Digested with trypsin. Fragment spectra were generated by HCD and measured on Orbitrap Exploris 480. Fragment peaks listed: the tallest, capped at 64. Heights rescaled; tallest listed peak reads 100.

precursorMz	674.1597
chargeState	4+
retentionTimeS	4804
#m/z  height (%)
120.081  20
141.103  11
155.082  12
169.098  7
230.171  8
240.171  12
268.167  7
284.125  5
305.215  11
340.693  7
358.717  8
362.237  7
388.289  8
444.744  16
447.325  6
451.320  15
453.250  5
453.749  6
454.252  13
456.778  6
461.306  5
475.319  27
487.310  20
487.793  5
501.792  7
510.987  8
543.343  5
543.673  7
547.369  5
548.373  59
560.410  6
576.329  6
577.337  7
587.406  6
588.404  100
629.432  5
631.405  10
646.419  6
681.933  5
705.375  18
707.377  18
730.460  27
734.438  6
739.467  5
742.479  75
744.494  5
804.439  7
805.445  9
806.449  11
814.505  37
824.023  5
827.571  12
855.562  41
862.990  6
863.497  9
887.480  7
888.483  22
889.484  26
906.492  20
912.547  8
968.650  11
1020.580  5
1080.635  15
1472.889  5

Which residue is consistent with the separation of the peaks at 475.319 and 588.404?
gap=113.085; residue=leucine or isoleucine (L/I); residue mass=113.084

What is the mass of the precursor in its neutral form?
The calculation (m/z − 1.00728) × 4 returns 2692.610 Da.

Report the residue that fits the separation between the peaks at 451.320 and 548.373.
The two peaks differ by 97.053; this matches proline (P), residue mass 97.053.

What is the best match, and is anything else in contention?
[TMTpro]-GLLPGLLPAPADK[TMTpro]LT[Phospho]PK[TMTpro], very high

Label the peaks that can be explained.
588.40 b3
742.48 b5
548.37 y2
855.56 b6
814.51 y10-H3PO4^2
730.46 y8-H3PO4^2
475.32 b2
451.32 y1
827.57 a6
155.08 int PG
806.45 y9-NH3^2
141.10 int PA-CO
305.22 whole tag
968.65 b7
631.41 y3-H3PO4
863.50 y10^2
268.17 int LPG
169.10 int PA
362.24 b1
646.42 y6-H3PO4^2
447.33 a2
560.41 a3
681.93 y7-H3PO4^2
284.13 int PAD
744.49 y4-H3PO4